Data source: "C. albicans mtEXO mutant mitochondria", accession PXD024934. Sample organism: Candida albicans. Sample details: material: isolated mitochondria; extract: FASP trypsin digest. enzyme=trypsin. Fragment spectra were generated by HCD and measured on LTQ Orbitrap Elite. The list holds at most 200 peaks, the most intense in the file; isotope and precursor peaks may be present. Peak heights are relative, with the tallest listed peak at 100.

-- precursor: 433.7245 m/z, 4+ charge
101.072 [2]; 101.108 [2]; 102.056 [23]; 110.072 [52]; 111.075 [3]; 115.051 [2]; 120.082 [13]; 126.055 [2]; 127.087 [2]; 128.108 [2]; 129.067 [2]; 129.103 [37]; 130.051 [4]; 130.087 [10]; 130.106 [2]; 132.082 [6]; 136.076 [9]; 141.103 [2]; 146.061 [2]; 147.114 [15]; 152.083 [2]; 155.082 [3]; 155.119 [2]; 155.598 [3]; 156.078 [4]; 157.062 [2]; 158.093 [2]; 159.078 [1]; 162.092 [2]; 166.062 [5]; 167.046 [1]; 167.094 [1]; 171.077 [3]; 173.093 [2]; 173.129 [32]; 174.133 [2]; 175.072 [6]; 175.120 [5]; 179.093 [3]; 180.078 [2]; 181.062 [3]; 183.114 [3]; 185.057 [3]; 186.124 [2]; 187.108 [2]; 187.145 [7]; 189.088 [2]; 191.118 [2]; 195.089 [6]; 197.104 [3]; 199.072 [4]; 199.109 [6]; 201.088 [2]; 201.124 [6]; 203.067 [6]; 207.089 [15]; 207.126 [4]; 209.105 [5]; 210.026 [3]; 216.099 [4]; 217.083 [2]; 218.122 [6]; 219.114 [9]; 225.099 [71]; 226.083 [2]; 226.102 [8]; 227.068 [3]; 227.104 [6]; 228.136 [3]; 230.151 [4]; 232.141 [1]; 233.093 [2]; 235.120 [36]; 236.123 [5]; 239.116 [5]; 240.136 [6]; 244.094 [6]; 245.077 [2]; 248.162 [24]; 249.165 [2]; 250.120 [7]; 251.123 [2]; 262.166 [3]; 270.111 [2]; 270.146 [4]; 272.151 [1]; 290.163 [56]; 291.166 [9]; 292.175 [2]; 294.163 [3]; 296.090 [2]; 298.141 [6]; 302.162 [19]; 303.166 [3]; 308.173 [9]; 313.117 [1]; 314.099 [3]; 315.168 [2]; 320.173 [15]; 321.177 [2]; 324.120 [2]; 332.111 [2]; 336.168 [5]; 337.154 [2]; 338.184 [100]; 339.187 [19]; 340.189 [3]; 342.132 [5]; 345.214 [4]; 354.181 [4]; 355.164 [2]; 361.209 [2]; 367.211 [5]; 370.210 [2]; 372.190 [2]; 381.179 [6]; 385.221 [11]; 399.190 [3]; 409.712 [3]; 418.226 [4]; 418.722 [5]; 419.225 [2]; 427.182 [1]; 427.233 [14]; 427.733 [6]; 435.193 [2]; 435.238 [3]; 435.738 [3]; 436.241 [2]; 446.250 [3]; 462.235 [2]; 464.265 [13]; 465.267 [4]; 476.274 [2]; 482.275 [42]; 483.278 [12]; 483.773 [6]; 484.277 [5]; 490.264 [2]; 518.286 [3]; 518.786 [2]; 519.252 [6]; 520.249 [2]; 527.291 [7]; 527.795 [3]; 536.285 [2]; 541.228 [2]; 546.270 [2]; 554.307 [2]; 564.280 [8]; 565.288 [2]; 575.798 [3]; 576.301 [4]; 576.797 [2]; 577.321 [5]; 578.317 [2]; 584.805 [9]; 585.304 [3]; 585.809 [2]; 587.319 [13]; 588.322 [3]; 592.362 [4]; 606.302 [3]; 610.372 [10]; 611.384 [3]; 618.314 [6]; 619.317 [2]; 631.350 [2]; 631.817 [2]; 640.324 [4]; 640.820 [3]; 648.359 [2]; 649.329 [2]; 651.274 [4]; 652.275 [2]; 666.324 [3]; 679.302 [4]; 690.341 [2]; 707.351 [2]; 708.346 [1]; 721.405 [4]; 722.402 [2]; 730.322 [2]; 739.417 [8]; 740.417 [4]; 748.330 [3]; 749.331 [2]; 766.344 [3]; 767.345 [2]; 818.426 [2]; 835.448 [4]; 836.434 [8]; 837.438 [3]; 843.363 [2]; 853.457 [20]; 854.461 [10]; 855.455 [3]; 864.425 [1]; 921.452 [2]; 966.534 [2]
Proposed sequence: HSLPEDSINEKPHTK - 0.99
Modified residues: none | Precursor error: +5.8 ppm | Intensity explained: 68% | Source protein: Protein-serine/threonine kinase (PDK2, A0A1D8PTU9) | Protein positions: 115-129 | Species: Candida albicans
Matched peaks: 338.184 -> b3+; 225.099 -> b2+; 110.072 -> immonium H; 482.275 -> y4+; 129.103 -> y1-H2O+; 235.120 -> internal-PH; 173.129 -> internal-SL-CO; 248.162 -> y2+; 102.056 -> immonium E; 853.457 -> y7+; 339.187 -> b3+ isotope; 207.089 -> b2-H2O+; 320.173 -> b3-H2O+; 147.114 -> y1+; 427.233 -> y7++; 464.265 -> y4-H2O+; 483.278 -> y4+ isotope; 385.221 -> y3+; 854.461 -> y7+ isotope; 610.372 -> y5+; 130.087 -> y1-NH3+; 584.805 -> y10++; 836.434 -> y7-NH3+; 564.280 -> b5+; 739.417 -> y6+; 226.102 -> b2+ isotope; 527.291 -> y9++; 244.094 -> internal-NE; 483.773 -> y8++; 175.072 -> internal-DS-CO; 227.104 -> internal-PE; 199.109 -> internal-PE-CO; 201.124 -> internal-SL; 203.067 -> internal-DS; 218.122 -> b4++; 427.733 -> y7++ isotope; 336.168 -> internal-PHT; 239.116 -> internal-HT; 342.132 -> internal-PED; 367.211 -> y3-H2O+; 484.277 -> y8++ isotope; 236.123 -> internal-PH isotope; 418.722 -> y7-NH3++; 418.226 -> y7-H2O++; 230.151 -> y2-H2O+; 465.267 -> y4-H2O+ isotope; 835.448 -> y7-H2O+; 640.324 -> y11-H2O++; 216.099 -> internal-NE-CO; 721.405 -> y6-H2O+; 679.302 -> b6+; 592.362 -> y5-H2O+; 207.126 -> internal-PH-CO; 576.301 -> y10-H2O++ isotope; 740.417 -> y6+ isotope; 354.181 -> internal-NEK-H2O; 228.136 -> internal-IN; 314.099 -> internal-EDS-H2O; 748.330 -> b7-H2O+; 585.304 -> y10++ isotope; 518.286 -> y9-H2O++; 575.798 -> y10-H2O++; 640.820 -> y11-H2O++ isotope; 527.795 -> y9++ isotope; 837.438 -> y7-NH3+ isotope; 227.068 -> internal-ED-H2O; 340.189 -> internal-LPE; 111.075 -> immonium H isotope; 183.114 -> internal-SL-H2O; 197.104 -> a2+; 766.344 -> b7+; 185.057 -> internal-DS-H2O; 174.133 -> internal-SL-CO isotope; 249.165 -> y2+ isotope; 361.209 -> y6-H2O++; 130.106 -> y1-H2O+ isotope; 324.120 -> internal-PED-H2O; 546.270 -> b5-H2O+; 565.288 -> b5+ isotope; 226.083 -> internal-NE-H2O; 315.168 -> internal-SIN; 372.190 -> internal-NEK; 101.108 -> immonium K; 419.225 -> y7-NH3++ isotope; 585.809 -> y10++ 2nd isotope; 217.083 -> internal-ED-CO; 245.077 -> internal-ED; 332.111 -> internal-EDS; 722.402 -> y6-H2O+ isotope; 649.329 -> y11++; 370.210 -> y6++; 749.331 -> b7-H2O+ isotope; 536.285 -> a5+; 767.345 -> b7+ isotope; 321.177 -> b3-H2O+ isotope; 518.786 -> y9-H2O++ isotope; 966.534 -> y8+